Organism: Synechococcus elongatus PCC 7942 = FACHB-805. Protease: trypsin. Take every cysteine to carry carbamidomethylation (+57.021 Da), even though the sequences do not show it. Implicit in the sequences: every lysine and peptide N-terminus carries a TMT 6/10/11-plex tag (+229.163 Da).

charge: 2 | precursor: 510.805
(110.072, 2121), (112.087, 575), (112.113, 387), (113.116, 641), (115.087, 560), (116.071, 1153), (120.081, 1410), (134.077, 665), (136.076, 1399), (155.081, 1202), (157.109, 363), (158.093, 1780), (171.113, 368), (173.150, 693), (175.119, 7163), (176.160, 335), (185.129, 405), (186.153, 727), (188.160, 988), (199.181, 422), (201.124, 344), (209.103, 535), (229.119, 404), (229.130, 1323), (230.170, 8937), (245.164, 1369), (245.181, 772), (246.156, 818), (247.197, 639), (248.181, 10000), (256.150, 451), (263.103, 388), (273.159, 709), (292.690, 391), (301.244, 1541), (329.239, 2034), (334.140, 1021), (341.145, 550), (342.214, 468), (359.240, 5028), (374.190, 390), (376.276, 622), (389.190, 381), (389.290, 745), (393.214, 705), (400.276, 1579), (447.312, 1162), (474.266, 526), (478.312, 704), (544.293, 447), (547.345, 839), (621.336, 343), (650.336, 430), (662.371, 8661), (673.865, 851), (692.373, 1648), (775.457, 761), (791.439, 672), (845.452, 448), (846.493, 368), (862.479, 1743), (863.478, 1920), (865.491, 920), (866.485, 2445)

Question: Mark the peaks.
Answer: y1 +R 175.119, y2 +A 246.156, y3 +I 359.240, y4 +D 474.266, y5 +F 621.336, y6 +A 692.373, b1 +V 329.239, b2 +A 400.276, b3 +F 547.345, b4 +D 662.371, b5 +I 775.457, b6 +A 846.493, y1-H2O 157.109, y1-NH3 158.093, y2-NH3 229.130, y3-NH3 342.214, a1 301.244, internal IA 185.129, internal DI-CO 201.124, internal DI 229.119, internal FD 263.103, internal AFD 334.140, immonium R-NH3 112.087, immonium F 120.081, cleaved tag 230.170

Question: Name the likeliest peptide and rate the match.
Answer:
  VAFDIAR (99%)